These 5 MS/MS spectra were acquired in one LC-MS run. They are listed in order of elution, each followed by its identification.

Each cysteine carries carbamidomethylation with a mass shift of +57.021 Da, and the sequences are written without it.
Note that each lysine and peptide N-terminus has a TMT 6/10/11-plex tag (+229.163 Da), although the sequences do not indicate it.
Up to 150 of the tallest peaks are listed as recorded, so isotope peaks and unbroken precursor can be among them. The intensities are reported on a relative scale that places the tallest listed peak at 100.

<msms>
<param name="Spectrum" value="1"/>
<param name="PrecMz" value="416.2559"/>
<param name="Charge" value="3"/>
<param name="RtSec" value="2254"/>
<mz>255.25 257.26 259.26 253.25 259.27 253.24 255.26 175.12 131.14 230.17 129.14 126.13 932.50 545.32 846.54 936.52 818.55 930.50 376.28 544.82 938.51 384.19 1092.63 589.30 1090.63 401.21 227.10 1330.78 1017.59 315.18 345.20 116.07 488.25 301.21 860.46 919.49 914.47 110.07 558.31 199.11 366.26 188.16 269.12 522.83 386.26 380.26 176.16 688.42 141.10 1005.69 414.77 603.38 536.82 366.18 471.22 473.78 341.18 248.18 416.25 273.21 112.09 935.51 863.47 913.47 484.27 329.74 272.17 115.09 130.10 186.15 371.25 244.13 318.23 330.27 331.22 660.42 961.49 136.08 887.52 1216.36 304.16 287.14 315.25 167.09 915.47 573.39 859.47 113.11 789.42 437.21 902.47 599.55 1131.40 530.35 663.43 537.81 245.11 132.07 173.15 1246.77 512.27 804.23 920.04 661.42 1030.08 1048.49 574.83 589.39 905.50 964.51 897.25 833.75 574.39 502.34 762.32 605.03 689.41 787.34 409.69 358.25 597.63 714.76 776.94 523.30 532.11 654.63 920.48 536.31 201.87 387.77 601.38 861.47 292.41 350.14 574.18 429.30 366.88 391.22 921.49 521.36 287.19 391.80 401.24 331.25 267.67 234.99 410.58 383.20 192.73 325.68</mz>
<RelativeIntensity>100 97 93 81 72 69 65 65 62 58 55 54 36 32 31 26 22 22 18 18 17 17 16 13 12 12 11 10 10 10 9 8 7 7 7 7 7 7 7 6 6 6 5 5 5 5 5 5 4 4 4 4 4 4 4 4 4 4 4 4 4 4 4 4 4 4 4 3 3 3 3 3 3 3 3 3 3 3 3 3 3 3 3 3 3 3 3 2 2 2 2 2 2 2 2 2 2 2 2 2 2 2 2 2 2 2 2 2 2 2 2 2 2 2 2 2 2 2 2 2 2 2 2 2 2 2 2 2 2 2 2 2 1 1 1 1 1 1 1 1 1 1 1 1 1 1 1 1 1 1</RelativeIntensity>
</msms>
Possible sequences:
  AKTSPER | strong
Protein: Vitellogenin (MGAL_10B083961, A0A8B6F3S5); Order not fixed by the main ion series: none
Explained peaks:
  175.12 y_1
  131.14 reporter
  230.17 intact tag
  129.14 reporter
  126.13 reporter
  846.54 b_4
  818.55 a_4
  384.19 y_3-NH3
  589.30 y_5
  401.21 y_3
  488.25 y_4
  301.21 b_1
  380.26 b_3++
  536.82 b_6++
  471.22 y_4-NH3
  473.78 y_6++
  416.25 parent+++
  273.21 a_1
  112.09 Imm-R-NH3
  329.74 b_2++
  371.25 b_3-H2O++
  304.16 y_2
  287.14 y_2-NH3
  410.58 parent-NH3+++
  383.20 y_3-H2O

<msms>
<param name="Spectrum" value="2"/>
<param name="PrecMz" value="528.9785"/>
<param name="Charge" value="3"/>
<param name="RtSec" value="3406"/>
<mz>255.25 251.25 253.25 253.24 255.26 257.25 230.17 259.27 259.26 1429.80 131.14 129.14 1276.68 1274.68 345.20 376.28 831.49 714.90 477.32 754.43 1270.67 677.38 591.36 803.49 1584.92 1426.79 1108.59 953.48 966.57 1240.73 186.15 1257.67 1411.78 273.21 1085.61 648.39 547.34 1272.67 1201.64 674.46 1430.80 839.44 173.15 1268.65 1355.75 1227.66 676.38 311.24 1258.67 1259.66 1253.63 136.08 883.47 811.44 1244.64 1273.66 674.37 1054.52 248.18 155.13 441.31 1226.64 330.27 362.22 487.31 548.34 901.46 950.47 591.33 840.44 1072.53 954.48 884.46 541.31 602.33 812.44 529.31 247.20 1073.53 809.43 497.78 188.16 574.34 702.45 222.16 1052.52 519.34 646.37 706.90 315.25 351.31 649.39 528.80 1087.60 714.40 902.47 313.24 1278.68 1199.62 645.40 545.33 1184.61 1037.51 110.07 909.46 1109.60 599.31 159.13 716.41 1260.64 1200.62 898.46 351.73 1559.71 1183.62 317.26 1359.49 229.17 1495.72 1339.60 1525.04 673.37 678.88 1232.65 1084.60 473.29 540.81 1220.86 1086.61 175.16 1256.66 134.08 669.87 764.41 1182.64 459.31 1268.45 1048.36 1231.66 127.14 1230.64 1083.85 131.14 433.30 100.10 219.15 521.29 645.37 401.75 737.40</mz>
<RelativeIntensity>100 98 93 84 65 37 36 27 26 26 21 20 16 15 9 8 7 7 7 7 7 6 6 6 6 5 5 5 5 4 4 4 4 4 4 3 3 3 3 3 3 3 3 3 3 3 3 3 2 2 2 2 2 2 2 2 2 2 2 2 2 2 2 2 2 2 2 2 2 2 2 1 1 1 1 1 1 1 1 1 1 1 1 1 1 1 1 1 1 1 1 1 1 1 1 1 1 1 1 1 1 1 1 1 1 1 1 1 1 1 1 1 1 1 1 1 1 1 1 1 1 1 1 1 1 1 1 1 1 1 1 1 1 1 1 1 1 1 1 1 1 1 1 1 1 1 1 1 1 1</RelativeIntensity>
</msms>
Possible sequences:
  DKEYNTK | strong
Protein: Vitellogenin domain-containing protein (MGAL_10B068583, A0A8B6DJL7); Order not fixed by the main ion series: none
Explained peaks:
  230.17 intact tag
  131.14 reporter
  129.14 reporter
  345.20 b_1
  376.28 y_1
  831.49 b_3
  477.32 y_2
  754.43 y_4
  591.36 y_3
  803.49 a_3
  1584.92 parent
  1240.73 y_6
  674.46 a_2
  136.08 Imm-Y
  883.47 y_5
  497.78 b_4++
  574.34 y_3-NH3
  702.45 b_2
  351.73 b_2++
  459.31 y_2-H2O
  127.14 reporter
  131.14 reporter
  737.40 y_4-NH3

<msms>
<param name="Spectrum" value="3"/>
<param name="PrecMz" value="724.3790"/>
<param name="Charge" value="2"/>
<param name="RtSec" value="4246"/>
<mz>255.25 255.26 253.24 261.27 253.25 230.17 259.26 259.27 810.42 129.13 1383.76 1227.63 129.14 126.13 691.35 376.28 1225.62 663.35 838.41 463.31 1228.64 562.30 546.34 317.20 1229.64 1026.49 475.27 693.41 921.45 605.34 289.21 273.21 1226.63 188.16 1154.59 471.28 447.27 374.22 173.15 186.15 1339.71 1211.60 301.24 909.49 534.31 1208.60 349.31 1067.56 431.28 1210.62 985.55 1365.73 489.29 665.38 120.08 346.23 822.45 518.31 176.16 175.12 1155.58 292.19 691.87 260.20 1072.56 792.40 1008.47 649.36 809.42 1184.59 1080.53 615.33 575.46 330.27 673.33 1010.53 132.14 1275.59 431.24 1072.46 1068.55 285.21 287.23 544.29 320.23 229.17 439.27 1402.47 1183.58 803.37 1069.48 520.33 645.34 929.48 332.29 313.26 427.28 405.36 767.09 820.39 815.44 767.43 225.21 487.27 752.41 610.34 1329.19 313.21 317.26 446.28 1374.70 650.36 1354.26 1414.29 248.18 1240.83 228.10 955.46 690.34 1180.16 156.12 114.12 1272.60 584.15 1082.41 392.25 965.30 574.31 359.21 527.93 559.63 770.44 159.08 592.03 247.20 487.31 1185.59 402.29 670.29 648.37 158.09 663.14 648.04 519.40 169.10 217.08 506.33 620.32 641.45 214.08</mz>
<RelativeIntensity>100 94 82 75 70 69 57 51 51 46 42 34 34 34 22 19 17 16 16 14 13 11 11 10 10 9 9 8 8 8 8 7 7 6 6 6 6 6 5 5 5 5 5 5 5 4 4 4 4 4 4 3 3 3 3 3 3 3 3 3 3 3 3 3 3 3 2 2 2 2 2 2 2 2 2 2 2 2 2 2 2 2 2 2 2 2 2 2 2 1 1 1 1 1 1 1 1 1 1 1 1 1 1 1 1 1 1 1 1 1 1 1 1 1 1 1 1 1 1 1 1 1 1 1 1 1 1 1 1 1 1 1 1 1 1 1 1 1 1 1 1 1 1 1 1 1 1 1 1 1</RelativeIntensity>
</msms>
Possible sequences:
  SGTSEFM(+15.99)SK | strong
Order not fixed by the main ion series: none
Explained peaks:
  230.17 intact tag
  810.42 a_6
  129.13 reporter
  129.14 reporter
  126.13 reporter
  691.35 b_5
  376.28 y_1
  663.35 a_5
  838.41 b_6
  463.31 y_2
  562.30 b_4
  546.34 y_3-CH4SO
  317.20 b_1
  475.27 b_3
  693.41 y_4-CH4SO
  921.45 b_7-CH4SO
  289.21 a_1
  447.27 a_3
  374.22 b_2
  909.49 y_6-CH4SO
  534.31 a_4
  1067.56 y_8-CH4SO
  120.08 Imm-F
  346.23 a_2
  673.33 b_5-H2O
  544.29 b_4-H2O
  610.34 y_3
  446.28 y_2-NH3

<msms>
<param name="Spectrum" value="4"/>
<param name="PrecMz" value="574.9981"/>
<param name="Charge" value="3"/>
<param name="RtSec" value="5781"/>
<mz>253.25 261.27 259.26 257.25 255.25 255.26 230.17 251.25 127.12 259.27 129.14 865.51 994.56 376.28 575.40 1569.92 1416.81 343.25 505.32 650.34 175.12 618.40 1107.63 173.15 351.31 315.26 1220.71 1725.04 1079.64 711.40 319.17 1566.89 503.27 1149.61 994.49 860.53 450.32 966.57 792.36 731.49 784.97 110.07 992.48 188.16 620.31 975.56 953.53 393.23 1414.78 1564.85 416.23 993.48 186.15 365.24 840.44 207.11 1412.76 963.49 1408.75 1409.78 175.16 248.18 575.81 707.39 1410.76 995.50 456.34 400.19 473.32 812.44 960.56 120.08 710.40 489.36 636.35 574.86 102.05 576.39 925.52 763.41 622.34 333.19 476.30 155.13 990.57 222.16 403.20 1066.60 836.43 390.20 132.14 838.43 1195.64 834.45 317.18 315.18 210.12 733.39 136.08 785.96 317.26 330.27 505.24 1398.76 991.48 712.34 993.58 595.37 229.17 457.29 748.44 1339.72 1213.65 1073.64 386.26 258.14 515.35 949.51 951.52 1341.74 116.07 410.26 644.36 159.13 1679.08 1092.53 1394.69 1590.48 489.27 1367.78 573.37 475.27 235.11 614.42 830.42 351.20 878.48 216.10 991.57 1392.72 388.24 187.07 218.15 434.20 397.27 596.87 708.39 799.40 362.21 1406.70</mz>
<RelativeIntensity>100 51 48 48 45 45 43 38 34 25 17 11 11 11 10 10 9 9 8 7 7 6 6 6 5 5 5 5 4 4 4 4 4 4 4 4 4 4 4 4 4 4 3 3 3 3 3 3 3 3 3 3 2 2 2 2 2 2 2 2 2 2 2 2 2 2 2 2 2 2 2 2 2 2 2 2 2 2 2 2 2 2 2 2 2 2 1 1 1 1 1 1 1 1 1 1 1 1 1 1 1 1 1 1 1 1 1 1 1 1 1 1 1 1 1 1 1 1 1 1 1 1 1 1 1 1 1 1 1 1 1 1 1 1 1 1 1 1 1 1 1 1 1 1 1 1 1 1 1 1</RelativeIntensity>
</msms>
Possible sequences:
  GESFIAEEVKR | strong
Protein: Endoplasmic reticulum resident protein 29 (MGAL_10B002933, A0A8B6FHR2); Order not fixed by the main ion series: G1-E2, V9-K10
Explained peaks:
  230.17 intact tag
  127.12 reporter
  129.14 reporter
  650.34 b_4
  175.12 y_1
  1220.71 y_8
  503.27 b_3
  416.23 b_2
  963.49 b_7
  960.56 y_6
  120.08 Imm-F
  710.40 y_10-NH3++
  102.05 Imm-E
  763.41 b_5
  622.34 a_4
  834.45 b_6
  1073.64 y_7
  515.35 y_2-NH3
  1092.53 b_8
  475.27 a_3
  614.42 y_3-NH3
  388.24 a_2

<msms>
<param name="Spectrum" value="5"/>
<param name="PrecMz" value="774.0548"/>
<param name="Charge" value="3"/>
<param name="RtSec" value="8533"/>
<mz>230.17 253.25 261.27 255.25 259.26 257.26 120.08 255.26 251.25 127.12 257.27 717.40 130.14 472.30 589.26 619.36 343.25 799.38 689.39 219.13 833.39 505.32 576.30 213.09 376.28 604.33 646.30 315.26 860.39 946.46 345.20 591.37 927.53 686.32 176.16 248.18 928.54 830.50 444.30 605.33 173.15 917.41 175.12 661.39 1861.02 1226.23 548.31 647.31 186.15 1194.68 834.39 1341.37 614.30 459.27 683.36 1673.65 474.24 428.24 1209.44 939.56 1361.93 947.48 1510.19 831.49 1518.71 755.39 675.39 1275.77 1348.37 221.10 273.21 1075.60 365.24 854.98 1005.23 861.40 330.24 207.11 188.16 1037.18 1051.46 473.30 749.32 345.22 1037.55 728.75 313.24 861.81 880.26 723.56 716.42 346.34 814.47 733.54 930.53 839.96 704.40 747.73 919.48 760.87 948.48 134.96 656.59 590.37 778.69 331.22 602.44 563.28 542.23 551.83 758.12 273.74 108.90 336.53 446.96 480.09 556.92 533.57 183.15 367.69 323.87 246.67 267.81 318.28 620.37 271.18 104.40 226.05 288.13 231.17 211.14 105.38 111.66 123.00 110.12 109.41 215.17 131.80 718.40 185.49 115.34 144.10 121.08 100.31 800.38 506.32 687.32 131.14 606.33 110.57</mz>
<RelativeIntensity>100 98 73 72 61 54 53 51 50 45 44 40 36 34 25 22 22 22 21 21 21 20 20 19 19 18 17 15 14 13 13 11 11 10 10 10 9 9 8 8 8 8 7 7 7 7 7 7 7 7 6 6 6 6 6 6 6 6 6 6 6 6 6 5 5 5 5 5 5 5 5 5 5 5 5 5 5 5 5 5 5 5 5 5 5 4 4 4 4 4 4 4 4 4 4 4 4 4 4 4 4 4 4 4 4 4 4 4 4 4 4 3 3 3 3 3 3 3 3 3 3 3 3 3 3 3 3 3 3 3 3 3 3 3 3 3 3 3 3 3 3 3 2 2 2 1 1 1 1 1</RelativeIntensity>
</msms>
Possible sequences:
  TNMLLQLDGSTPACEDIGR | strong
Protein: Cadherin EGF LAG seven-pass G-type receptor 1 (MGAL_10B058960, A0A8B6F1B6); Order not fixed by the main ion series: N2-M3, L5-Q6, L7-T11, P12-A13, C14-D16, I17-G18
Explained peaks:
  230.17 intact tag
  127.12 reporter
  130.14 reporter
  689.39 b_4
  576.30 b_3
  917.41 y_8
  175.12 y_1
  661.39 a_4
  548.31 a_3
  428.24 b_2-NH3
  749.32 y_6
  345.22 y_3
  930.53 b_6
  331.22 b_1
  231.17 intact tag 13C
  131.14 reporter

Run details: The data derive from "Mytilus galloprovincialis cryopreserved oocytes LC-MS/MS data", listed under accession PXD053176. Organism(s): Mytilus galloprovincialis. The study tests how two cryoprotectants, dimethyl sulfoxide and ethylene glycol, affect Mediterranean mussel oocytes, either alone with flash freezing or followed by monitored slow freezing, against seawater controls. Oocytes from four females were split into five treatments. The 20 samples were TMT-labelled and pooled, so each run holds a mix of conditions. Sample conditions: material: oocytes; multiplexed conditions: seawater control, DMSO 1.5 M, ethylene glycol 1.5 M, each cryoprotectant with flash freezing or monitored slow freezing; fraction: 4. Proteins were subjected to digestion with trypsin. Measured on LTQ Orbitrap Elite.